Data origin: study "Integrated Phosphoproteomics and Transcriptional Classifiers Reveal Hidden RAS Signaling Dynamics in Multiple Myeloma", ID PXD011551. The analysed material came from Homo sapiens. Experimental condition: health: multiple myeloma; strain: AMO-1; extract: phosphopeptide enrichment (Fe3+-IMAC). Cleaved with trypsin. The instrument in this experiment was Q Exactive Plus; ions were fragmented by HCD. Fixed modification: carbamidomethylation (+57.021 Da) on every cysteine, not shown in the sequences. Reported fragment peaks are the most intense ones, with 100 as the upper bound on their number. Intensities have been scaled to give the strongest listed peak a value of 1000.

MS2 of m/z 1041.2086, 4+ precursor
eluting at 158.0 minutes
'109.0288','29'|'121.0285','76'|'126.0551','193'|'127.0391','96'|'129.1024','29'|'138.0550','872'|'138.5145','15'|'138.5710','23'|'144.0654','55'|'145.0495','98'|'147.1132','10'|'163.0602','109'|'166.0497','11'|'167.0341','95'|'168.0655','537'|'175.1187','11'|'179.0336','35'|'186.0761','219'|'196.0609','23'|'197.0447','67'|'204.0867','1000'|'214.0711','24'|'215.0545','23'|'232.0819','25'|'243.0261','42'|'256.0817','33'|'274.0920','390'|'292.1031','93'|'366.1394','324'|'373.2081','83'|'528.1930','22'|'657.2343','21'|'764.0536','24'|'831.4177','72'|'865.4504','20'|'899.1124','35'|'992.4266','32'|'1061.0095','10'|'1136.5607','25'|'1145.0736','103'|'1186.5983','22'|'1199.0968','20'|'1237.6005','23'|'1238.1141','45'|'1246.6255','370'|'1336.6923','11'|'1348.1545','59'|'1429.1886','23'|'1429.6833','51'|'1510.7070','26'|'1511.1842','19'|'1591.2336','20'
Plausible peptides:
- IFDKN[+1872.6505]STFGSVEVHNLQPEK [probable, 90%]
Theoretical neutral mass: 4160.7942 Da
Error: +2.7 ppm
Intensity explained: 78%
Bonds covered: 4 of 19
Organism: Homo sapiens
Neutral mass: 4160.805 Da
Residues whose order the peaks leave open: I1-F8, G9-V13, H14-Q17, P18-E19
Peak annotations: 147.1132 [y1]; 373.2081 [y3]; 865.4504 [y7]; 1336.6923 [y12]; 129.1024 [y1-H2O]; 138.0550 [oxonium HexNAc fragment]; 144.0654 [oxonium HexNAc fragment]; 168.0655 [oxonium HexNAc-2H2O]; 186.0761 [oxonium HexNAc-H2O]; 204.0867 [oxonium HexNAc]; 274.0920 [oxonium NeuAc-H2O]; 292.1031 [oxonium NeuAc]; 366.1394 [oxonium HexHexNAc]; 528.1930 [oxonium Hex2HexNAc]; 657.2343 [oxonium HexHexNAcNeuAc]; 831.4177 [Y1^3]; 899.1124 [Y2^3]; 1145.0736 [Y0^2]; 1246.6255 [Y1^2]; 1348.1545 [Y2^2]; 1429.1886 [Y3^2]; 1591.2336 [Y5^2]; 1429.6833 [Y3^2+i]